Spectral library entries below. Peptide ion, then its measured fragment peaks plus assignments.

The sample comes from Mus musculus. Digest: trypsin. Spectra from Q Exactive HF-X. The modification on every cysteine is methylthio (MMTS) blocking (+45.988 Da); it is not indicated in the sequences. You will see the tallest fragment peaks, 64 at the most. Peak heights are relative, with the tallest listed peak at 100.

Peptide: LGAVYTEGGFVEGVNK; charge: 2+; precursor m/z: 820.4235
242.150=100.00 <b3>
171.113=55.03 <b2>
906.471=47.80 <y9>
313.223=44.38 <a4>
213.373=43.63
1299.623=38.40 <y12>
261.156=28.22 <y2>
417.247=27.17 <y4>
546.289=26.03 <y5>
136.076=25.39 <immonium Y>
1137.561=21.39 <y11 iso1>
1136.560=20.41 <y11>
341.218=15.09 <b4>
129.103=14.72 <y1-18>
143.118=12.54 <a2>
235.144=11.71
1035.507=11.54 <y10>
197.129=11.07
907.786=10.97
1063.357=10.89
981.367=10.86
368.321=10.74
329.615=10.69
111.684=10.46
147.113=10.25 <y1>
426.705=10.25
713.464=10.24
130.314=10.05
260.197=9.91
491.811=9.91
228.134=9.72 <int(GAV)>
296.156=9.55
167.187=9.45
136.931=9.26
268.466=8.92
Reliability: 0.99